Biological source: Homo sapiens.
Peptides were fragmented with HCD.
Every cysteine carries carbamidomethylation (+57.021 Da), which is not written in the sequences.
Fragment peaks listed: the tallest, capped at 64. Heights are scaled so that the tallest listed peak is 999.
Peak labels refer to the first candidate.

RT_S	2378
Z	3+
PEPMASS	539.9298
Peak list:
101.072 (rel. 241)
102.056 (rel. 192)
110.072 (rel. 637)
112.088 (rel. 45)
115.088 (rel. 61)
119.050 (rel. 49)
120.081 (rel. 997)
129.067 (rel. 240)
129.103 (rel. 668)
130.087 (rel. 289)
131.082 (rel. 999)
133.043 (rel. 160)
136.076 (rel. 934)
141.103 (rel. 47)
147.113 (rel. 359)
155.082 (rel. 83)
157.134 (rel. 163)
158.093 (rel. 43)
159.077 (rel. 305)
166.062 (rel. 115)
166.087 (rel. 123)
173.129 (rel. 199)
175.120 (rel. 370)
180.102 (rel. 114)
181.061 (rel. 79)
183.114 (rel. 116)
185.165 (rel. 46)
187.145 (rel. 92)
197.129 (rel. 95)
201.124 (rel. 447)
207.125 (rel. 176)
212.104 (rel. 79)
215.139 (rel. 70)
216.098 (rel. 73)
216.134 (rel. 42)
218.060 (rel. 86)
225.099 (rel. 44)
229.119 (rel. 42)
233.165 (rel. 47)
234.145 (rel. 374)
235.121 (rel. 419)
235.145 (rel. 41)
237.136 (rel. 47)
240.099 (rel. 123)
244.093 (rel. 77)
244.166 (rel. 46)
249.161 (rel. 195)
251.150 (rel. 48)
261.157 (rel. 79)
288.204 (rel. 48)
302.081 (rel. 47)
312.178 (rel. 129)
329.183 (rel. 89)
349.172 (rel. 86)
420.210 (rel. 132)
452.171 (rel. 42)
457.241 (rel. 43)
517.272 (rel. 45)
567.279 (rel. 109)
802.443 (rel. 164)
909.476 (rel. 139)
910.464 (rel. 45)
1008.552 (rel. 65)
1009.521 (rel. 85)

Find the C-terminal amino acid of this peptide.
It is lysine (K).

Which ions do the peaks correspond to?
a2 at 131.082; Imm-F at 120.081; y1-H2O at 129.103; Imm-H at 110.072; int. VT at 201.124; int. PH at 235.121; y2 at 234.145; y1 at 147.113; b2 at 159.077; y1-NH3 at 130.087; Imm-Q at 101.072; int. AG at 129.067; int. VT-CO at 173.129; int. PH-CO at 207.125; Imm-C(cam) at 133.043; y8 at 909.476; y4 at 420.210; y3-H2O++ at 166.087; int. VT-H2O at 183.114; y5 at 567.279; int. TL-H2O at 197.129; int. TL-CO at 187.145; y3 at 349.172; int. GC at 218.060; b3 at 216.098; int. TL at 215.139; int. HV at 237.136; int. GCPH at 452.171; y2-H2O at 216.134

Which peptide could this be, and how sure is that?
SAGCPHVTLQFADSK
Conf.: 99%

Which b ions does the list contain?
b2 and b3.

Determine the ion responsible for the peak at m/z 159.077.
You are looking at b2 at m/z 159.077, which corresponds to the first 2 residues (SA), charge 1+.